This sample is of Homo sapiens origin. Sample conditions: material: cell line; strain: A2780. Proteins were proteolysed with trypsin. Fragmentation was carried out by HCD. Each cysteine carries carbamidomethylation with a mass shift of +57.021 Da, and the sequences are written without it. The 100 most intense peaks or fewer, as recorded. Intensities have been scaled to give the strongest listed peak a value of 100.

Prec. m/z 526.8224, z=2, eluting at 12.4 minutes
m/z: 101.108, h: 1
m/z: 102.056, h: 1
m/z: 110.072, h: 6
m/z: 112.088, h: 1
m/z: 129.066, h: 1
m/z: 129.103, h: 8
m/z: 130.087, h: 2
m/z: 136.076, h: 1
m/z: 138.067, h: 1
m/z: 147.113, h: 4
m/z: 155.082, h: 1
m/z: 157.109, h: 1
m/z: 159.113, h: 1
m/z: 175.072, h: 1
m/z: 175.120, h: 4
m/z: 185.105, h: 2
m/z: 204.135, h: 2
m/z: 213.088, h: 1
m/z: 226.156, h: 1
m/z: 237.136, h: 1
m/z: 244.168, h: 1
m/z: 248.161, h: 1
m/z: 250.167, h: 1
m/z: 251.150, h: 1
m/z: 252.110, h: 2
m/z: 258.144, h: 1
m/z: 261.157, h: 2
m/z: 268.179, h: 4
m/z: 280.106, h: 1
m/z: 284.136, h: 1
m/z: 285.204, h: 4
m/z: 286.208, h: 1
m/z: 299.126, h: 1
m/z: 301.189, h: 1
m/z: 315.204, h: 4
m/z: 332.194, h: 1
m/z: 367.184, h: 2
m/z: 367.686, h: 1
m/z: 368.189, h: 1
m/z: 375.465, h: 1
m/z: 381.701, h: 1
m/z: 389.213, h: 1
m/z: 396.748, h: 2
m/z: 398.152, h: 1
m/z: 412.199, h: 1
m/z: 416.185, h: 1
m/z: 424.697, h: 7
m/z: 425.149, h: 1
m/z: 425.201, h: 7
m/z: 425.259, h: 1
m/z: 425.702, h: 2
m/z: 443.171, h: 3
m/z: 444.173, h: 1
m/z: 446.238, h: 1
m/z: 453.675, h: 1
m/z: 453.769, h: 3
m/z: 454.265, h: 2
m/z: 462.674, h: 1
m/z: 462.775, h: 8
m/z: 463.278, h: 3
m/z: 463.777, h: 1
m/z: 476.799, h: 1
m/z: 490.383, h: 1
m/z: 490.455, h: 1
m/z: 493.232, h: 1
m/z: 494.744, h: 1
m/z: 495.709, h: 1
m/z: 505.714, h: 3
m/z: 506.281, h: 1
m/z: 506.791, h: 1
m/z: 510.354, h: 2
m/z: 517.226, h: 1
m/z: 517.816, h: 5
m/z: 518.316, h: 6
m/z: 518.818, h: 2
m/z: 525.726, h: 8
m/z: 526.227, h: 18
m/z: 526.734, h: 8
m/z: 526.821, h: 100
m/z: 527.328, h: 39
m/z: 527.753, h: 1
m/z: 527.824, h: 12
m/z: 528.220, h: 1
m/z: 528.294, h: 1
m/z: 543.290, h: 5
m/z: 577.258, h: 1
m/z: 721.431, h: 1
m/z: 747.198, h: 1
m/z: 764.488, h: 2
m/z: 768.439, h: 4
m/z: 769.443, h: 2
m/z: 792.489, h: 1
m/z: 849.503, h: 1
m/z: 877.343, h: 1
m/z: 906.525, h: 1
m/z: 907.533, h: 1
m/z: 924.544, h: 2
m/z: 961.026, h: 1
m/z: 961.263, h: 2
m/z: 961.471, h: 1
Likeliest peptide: KRPKPGGAGGK, firm
Matched intensity: 67% | Bonds covered: 9 of 10 | Protein's organism: Homo sapiens
Identified fragments: y1 +K (147.11) | y2 +G (204.14) | y3 +G (261.16) | y4 +A (332.19) | y5 +G (389.21) | y6 +G (446.24) | y7 +P (543.29) | y9 +PK (768.44) | y10 +R (924.54) | y10^2 (462.78) | b2 +KR (285.20) | b4 +PK (510.35) | b8 (792.49) | b8^2 (396.75) | b9 +G (849.50) | b9^2 (425.26) | b10 +G (906.53) | b10^2 (453.77) | y1-H2O (129.10) | y1-NH3 (130.09) | y10-NH3^2 (454.27) | b2-NH3 (268.18) | a1 (101.11) | a8 (764.49) | precursor-H2O^2 (517.82) | precursor^2 (526.82) | int GA (129.07) | int PG (155.08) | int PK (226.16) | immonium R-NH3 (112.09) | b2+i (286.21) | y10^2+i (463.28) | y10^2+2i (463.78) | precursor-H2O^2+i (518.32) | precursor-H2O^2+2i (518.82) | precursor^2+i (527.33) | y9+i (769.44) | b10+i (907.53)